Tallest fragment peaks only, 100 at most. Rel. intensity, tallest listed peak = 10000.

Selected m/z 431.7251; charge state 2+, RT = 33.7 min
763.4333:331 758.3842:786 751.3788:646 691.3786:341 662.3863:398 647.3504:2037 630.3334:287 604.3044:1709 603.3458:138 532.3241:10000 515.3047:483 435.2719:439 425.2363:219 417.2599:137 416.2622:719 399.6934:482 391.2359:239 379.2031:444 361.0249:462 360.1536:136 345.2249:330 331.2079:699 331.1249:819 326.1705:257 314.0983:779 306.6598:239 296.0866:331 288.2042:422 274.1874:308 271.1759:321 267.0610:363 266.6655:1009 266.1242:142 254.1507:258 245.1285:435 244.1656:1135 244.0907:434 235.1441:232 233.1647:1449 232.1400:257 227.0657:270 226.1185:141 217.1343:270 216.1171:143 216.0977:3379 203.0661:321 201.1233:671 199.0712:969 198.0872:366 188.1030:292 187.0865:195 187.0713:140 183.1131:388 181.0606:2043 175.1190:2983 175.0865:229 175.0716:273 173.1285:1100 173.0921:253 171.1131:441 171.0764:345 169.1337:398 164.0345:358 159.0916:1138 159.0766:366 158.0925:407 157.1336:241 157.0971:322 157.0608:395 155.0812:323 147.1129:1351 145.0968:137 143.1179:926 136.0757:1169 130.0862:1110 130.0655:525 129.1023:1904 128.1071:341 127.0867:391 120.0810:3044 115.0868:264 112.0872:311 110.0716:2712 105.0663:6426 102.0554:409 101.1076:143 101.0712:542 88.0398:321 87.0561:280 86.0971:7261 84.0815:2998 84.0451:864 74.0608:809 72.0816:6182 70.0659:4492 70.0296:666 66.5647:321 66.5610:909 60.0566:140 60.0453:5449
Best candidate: SQDPFLR - very strong
Mods: none | Elemental formula: C38H59N11O12 | Calculated monoisotopic mass: 861.4345 Da | Precursor mass error: +1.4 ppm | Bond coverage: 5 of 6 | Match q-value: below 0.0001 | Taxon: Myxococcus xanthus
What each peak is:
- y(1) +R, 175.1190
- y(2) +L, 288.2042
- y(3) +F, 435.2719
- y(4) +P, 532.3241
- y(4)(2+), 266.6655
- y(5) +D, 647.3504
- b(2) +SQ, 216.0977
- b(3) +D, 331.1249
- y(1)-NH3, 158.0925
- y(2)-NH3, 271.1759
- y(3)-H2O, 417.2599
- y(6)-NH3, 758.3842
- y(6)-H2O(2+), 379.2031
- b(2)-H2O, 198.0872
- b(2)-NH3, 199.0712
- b(3)-NH3, 314.0983
- a(1), 60.0453
- a(2), 188.1030
- internal-PF-CO, 217.1343
- internal-QD, 244.0907
- internal-PF, 245.1285
- internal-DPF, 360.1536
- P immonium, 70.0659
- Q-NH3 immonium, 84.0451
- L/I immonium, 86.0971
- D immonium, 88.0398
- Q immonium, 101.0712
- R-NH3 immonium, 112.0872
- F immonium, 120.0810

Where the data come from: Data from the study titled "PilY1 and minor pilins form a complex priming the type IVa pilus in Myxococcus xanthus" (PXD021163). Taxonomy: Myxococcus xanthus DK 1622. Conditions of this sample: strain: DK1622 derivative. Digestion of the proteins employed trypsin. For these measurements the instrument was Q Exactive.